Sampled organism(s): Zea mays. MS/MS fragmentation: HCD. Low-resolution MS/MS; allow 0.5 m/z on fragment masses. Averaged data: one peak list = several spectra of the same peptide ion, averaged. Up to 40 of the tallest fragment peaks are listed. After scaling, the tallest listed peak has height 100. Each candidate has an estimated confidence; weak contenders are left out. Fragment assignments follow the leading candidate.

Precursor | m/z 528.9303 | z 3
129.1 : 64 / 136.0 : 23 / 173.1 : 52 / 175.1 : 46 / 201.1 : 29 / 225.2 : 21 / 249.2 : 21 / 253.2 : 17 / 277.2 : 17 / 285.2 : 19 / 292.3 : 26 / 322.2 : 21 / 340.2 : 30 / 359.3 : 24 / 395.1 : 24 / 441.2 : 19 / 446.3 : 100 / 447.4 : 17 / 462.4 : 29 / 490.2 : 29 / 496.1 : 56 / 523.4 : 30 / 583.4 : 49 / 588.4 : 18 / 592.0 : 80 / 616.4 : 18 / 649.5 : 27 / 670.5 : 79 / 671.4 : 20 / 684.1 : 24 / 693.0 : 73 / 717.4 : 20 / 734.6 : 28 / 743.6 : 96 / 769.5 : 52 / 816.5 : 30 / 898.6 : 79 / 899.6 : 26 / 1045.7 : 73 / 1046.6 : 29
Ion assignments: 175.1 [y1] | 359.3 [y3] | 446.3 [y4] | 583.4 [y5] | 292.3 [y5^2] | 670.5 [y6] | 769.5 [y7] | 898.6 [y8] | 1045.7 [y9] | 592.0 [y10^2] | 395.1 [y10^3] | 693.0 [y12^2] | 462.4 [y12^3] | 743.6 [y13^2] | 496.1 [y13^3] | 201.1 [b2] | 816.5 [b7] | 684.1 [y12-H2O^2] | 734.6 [y13-H2O^2] | 173.1 [a2] | 649.5 [y11^2 or b12^2] | 447.4 [y4+i] | 671.4 [y6+i] | 899.6 [y8+i] | 1046.6 [y9+i]
Ranking: {"VTSDHFEVSHSALR": "99%"}
Chemical formula: C68H105N21O23 | Calculated mass: 1583.7692 Da | Share of listed intensity explained: 76% | Bonds covered: 11 of 13 | Residues whose order the peaks leave open: S3-D4, A12-L13